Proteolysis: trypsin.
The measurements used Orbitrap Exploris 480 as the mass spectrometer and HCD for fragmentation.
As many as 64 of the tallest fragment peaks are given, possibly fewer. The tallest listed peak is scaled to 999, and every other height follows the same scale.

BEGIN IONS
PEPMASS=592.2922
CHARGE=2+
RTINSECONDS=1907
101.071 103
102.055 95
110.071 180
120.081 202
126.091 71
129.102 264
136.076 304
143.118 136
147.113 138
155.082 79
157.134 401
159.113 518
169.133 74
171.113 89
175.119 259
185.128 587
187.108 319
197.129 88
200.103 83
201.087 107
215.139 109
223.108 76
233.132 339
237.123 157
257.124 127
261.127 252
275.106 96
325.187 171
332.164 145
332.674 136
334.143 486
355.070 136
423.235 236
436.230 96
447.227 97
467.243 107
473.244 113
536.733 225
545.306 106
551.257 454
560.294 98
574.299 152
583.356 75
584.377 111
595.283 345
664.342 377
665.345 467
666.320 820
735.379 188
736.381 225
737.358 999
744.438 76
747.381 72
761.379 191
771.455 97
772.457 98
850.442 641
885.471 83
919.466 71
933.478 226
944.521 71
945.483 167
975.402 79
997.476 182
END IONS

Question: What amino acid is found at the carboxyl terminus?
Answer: R, that is, arginine.

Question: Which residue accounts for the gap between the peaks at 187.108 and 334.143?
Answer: The spacing of 147.035 matches methionine (M) with oxidation, whose residue mass is 147.035.

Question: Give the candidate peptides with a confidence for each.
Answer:
1. SVM[+15.9949]LAAGDTFR (near certain, 99%)

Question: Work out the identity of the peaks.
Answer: 120.08 -> imm. F; 159.11 -> a2; 175.12 -> y1; 187.11 -> b2; 200.10 -> internal-AAG; 332.16 -> internal-M[+15.9949]LA; 334.14 -> b3; 423.24 -> y3; 447.23 -> b4; 560.29 -> precursor-CH4SO 2+; 595.28 -> y5; 666.32 -> y6; 737.36 -> y7; 850.44 -> y8; 933.48 -> y9-CH4SO; 997.48 -> y9

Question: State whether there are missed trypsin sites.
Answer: Count: 0.